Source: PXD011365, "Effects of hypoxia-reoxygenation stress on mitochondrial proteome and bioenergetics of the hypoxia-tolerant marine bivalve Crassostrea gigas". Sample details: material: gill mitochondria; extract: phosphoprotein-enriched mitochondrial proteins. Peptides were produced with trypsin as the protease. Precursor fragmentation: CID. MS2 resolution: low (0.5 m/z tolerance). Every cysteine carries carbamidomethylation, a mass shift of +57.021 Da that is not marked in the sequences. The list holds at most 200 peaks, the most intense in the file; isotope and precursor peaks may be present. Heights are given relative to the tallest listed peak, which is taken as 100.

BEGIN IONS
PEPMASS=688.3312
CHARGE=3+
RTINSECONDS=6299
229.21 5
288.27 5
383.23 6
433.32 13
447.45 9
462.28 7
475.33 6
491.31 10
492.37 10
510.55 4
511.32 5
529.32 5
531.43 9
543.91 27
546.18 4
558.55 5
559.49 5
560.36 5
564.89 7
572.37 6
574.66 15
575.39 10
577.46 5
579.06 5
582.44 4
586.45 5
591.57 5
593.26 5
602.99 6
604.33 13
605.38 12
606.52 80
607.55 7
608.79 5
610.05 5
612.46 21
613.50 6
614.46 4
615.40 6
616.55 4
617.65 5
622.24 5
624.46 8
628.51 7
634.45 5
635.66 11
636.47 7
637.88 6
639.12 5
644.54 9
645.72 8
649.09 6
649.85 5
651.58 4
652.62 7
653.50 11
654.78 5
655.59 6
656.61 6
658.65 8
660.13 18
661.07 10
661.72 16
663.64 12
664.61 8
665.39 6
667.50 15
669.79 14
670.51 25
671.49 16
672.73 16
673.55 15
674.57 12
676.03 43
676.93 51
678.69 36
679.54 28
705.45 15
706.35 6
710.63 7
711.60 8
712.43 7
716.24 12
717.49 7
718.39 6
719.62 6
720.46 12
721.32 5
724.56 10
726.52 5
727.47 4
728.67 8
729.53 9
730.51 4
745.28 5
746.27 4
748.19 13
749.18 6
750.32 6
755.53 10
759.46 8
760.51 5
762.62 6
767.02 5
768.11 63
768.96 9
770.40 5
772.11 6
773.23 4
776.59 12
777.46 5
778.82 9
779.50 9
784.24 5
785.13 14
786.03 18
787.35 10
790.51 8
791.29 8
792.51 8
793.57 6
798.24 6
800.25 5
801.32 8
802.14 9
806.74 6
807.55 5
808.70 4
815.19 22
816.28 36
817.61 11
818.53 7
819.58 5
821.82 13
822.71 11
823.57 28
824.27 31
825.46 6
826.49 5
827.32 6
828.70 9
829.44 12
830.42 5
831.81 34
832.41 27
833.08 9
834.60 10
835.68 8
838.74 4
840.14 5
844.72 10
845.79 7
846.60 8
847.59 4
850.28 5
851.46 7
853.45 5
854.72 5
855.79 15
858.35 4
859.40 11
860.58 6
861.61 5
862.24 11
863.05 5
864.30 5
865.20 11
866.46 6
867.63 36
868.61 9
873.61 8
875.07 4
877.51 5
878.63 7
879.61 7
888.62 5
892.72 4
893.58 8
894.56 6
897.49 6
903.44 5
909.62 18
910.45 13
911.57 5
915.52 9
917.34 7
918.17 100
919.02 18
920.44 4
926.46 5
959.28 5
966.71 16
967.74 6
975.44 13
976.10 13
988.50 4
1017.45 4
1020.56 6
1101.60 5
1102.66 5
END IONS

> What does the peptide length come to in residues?
17 residues long.

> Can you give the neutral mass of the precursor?
The value is 2061.972 Da, the product of (m/z − 1.00728) and 3.

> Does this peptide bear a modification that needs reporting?
No reportable modification.

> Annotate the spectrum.
| m/z | ion |
|---|---|
| 229.21 | b2 |
| 462.28 | y3 |
| 529.32 | b5 |
| 606.52 | b11-H2O++ or y15-H2O+++ |
| 660.13 | y10++ |
| 705.45 | y5 |
| 706.35 | y5 iso1 |
| 724.56 | y11++ |
| 745.28 | b7 |
| 768.11 | y12++ |
| 816.28 | b8 |
| 831.81 | y13++ |
| 867.63 | y14++ |
| 915.52 | b9 |
| 918.17 | y15++ |
| 975.44 | y16++ |

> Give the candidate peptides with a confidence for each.
#1 LDTAQSEAVKWENEWTR - high